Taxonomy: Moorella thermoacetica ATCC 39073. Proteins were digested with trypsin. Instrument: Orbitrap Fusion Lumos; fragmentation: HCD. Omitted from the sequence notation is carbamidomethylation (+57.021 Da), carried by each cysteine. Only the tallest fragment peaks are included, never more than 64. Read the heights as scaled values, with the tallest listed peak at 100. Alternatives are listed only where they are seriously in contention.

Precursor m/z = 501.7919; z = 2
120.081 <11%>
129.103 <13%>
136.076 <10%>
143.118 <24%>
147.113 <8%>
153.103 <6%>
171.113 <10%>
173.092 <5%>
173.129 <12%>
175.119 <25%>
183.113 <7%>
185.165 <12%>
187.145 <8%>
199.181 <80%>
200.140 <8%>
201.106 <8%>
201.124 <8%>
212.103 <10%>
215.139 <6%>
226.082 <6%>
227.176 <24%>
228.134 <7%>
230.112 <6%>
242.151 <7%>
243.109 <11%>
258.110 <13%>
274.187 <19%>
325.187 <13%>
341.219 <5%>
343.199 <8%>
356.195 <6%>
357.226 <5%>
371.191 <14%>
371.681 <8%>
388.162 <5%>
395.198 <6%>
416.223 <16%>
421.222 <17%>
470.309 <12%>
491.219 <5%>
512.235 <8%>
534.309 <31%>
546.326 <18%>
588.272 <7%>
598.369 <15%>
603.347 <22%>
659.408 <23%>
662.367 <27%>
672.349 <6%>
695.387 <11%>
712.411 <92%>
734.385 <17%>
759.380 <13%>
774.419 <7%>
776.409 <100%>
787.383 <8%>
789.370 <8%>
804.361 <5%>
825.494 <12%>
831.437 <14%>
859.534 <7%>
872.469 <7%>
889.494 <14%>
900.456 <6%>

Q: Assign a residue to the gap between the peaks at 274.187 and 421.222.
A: The gap equals 147.035 and corresponds to methionine (M) with oxidation, which has a residue mass of 147.035.

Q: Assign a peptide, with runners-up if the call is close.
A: LLNQLM[Oxidation]VR, probability 99%

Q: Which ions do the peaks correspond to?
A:
175.119	y1
199.181	a2
227.176	b2
274.187	y2
341.219	b3
356.195	int. LNQ
357.226	y3-CH4SO
421.222	y3
470.309	y4-CH4SO
534.309	y4
598.369	y5-CH4SO
662.367	y5
712.411	y6-CH4SO
759.380	y6-NH3
776.409	y6
825.494	y7-CH4SO
872.469	y7-NH3
889.494	y7